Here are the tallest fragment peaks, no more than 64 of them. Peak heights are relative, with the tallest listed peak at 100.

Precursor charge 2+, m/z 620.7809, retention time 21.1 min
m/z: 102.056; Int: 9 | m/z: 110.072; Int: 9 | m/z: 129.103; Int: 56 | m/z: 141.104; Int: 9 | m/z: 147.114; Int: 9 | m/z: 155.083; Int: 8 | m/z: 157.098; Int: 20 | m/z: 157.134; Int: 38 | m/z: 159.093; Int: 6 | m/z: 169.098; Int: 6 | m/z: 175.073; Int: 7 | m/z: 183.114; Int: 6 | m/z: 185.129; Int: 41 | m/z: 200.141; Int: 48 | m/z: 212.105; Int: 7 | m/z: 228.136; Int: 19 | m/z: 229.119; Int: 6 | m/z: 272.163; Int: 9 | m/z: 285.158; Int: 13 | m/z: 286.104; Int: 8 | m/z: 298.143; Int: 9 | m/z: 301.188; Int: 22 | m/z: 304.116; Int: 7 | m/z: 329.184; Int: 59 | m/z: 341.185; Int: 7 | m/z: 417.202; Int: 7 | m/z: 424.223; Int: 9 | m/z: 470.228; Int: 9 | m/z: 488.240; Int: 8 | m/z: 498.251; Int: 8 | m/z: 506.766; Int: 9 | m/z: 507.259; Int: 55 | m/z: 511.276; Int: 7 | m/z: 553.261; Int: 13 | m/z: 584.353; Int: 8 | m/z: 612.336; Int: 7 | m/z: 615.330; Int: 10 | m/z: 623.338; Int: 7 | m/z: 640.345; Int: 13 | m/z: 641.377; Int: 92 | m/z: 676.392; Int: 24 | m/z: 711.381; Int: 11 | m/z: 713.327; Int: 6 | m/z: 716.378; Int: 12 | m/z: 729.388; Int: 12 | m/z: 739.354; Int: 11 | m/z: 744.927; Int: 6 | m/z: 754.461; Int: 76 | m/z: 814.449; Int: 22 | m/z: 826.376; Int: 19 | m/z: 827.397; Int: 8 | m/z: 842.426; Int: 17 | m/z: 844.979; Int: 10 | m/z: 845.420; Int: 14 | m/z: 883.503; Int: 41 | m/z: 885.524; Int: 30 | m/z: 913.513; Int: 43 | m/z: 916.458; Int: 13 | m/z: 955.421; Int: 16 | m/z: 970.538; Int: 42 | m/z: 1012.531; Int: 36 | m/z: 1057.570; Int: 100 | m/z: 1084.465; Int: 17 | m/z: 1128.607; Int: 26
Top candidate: GVEESWENYK (90%)
Molecular formula: C55H77N13O20 | Monoisotopic mass: 1239.5408 Da | Cleavages seen: 7 of 9 | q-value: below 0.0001 | Protein's organism: Acididesulfobacillus acetoxydans | Precursor neutral mass: 1239.547 Da | Order not fixed by the main ion series: G1-V2, N8-Y9
Ion assignments:
147.11  y1 +K
424.22  y3 +NY
553.26  y4 +E
739.35  y5 +W
826.38  y6 +S
955.42  y7 +E
1084.47  y8 +E
157.10  b2 +GV
129.10  a2
102.06  immonium E
159.09  immonium W
Likely co-fragmented peptide: LASSELGRVPGGV, charge 2, m/z 621.35; its peaks: b2 185.13, b3 272.16, y4 329.18, b5 488.24, y6 584.35, y7 641.38, y8 754.46, b8 814.45, y9 883.50, b9 913.51, y10 970.54, y11 1057.57, y12 1128.61

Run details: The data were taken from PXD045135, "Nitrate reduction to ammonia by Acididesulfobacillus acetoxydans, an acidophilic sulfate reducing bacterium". This one is from Acididesulfobacillus acetoxydans. Cleaved with trypsin. Recorded with HCD fragmentation (instrument: Orbitrap Exploris 480).